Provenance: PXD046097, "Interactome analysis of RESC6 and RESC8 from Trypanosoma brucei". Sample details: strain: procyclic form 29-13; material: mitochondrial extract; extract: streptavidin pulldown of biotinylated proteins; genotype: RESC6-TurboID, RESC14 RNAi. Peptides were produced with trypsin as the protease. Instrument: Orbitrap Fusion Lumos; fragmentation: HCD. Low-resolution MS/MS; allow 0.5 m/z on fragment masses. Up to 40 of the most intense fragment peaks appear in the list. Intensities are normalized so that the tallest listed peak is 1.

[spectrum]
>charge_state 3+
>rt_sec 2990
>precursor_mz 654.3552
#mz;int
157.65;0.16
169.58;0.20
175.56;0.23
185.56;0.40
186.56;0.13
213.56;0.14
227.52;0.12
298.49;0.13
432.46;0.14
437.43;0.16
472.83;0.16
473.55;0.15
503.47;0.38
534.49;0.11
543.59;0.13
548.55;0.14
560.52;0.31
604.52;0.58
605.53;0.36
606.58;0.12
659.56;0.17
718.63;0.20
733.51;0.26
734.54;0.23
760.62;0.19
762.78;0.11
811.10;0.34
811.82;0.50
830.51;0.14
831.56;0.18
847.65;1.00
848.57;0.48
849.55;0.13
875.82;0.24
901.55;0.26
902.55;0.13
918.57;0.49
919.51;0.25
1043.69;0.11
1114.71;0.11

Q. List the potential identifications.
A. LALLHGLEPVANETAQER
Match confidence: 0.99
Close rivals: none found

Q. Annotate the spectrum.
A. b3 (298.49), y3 (432.46), b9^2 (472.83), y4 (503.47), b5 (548.55), y5 (604.52), b7 (718.63), y6 (733.51), y7-17 (830.51), b8 or y7 (847.65), y8-17 (901.55), y8-17 M+1 (902.55), y8 (918.57), y8 M+1 (919.51), b10 (1043.69), y10 (1114.71)